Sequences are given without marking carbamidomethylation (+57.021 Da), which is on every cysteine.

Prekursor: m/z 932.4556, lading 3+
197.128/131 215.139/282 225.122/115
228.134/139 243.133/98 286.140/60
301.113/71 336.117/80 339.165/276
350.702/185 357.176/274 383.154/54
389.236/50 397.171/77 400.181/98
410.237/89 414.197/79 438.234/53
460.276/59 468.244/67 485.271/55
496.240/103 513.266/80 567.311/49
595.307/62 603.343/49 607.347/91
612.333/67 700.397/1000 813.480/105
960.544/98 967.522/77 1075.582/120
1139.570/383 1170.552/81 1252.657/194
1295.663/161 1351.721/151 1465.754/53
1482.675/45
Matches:
1. ELNVDSSGYHVEGIGYDFIPTVIDR [fairly confident]
Modified residues: none | Molecular formula: C125H187N31O42 | Calculated monoisotopic mass: 2794.3450 Da | Precursor error: -0.0 ppm | Explained intensity: 59% | Cleavages seen: 10 of 24 | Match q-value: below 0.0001 | Protein match: Cystathionine beta-synthase (TRIADDRAFT_30632, B3S7J1) | Observed mass: 2794.345 Da | Order taken from the database: E1-L2, D5-E12, G13-I14, G15-Y16, T21-R25
Marked peaks: {"a2+": 215.139, "b2-H2O+": 225.122, "b2+": 243.133, "internal-VEG": 286.140, "internal-GYD": 336.117, "b3-H2O+": 339.165, "y6++": 350.702, "b3+": 357.176, "b4-H2O+": 438.234, "y4-NH3+": 485.271, "y5+": 603.343, "y6+": 700.397, "y7+": 813.480, "y8+": 960.544, "y9+": 1075.582, "y21++": 1170.552, "y11+": 1295.663, "y13+": 1465.754, "b14-H2O+": 1482.675}
Likely interfering peptide: LNEGVVIGDGGFVFALEK (2+), giving b2+ 228.134, y3+ 389.236, b4+ 414.197, y4+ 460.276, b5+ 513.266, y5+ 607.347, b6+ 612.333, y9+ 967.522, y11+ 1139.570, y12+ 1252.657, y13+ 1351.721

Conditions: Species of origin: Trichoplax sp. H2. The sample: material: whole animals. Protease used: trypsin. For these measurements the instrument was Q Exactive and fragmentation was done by HCD.